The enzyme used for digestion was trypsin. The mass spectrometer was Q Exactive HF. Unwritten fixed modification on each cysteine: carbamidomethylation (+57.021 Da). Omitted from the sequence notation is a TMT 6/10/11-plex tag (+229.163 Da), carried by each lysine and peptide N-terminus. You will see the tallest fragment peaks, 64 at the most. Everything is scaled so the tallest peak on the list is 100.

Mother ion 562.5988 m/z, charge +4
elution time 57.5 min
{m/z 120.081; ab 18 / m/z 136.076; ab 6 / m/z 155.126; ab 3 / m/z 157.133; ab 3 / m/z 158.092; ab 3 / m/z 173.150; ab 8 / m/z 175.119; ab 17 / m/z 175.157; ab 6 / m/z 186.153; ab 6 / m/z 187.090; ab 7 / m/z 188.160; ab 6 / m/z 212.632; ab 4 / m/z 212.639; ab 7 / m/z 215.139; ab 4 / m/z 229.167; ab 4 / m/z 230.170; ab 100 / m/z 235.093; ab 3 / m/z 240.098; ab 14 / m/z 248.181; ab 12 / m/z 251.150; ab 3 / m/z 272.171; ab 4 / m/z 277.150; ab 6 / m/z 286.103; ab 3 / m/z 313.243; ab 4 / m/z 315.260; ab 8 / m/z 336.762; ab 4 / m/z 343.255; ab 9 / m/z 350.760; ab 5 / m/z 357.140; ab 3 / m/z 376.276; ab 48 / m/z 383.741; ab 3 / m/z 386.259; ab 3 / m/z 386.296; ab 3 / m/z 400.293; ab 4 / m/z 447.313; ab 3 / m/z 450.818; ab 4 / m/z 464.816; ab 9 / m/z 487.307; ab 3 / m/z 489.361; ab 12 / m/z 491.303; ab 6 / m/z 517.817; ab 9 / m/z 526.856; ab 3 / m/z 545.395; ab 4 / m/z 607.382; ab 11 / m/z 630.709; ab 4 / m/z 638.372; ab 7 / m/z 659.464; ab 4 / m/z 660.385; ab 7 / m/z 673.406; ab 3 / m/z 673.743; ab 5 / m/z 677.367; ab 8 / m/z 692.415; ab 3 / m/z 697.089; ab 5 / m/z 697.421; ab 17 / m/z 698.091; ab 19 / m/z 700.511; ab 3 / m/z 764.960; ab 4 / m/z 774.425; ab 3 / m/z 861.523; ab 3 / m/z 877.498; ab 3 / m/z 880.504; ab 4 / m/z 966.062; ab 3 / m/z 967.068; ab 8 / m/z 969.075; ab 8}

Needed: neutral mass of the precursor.
2246.366 Da, where the mass equals 4 times (m/z − 1.00728).

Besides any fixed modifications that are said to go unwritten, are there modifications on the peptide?
No, nothing to report.

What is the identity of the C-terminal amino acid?
K, lysine.

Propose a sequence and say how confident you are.
LKVEGLDKDGEK
Match confidence: very high, 99%

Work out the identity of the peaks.
y1 at 376.276, y4 at 677.367, y5^2 at 517.817, y8^2 at 660.385, b1 at 343.255, b2 at 700.511, b2^2 at 350.760, b3^2 at 400.293, b4^2 at 464.816, b7^2 at 607.382, y2-18 at 487.307, a1 at 315.260, tag ion at 230.170

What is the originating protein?
Alpha-2-macroglobulin receptor-associated protein (Lrpap1, P55302), residues 99 to 110.

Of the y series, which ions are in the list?
y1, y4, y5 and y8.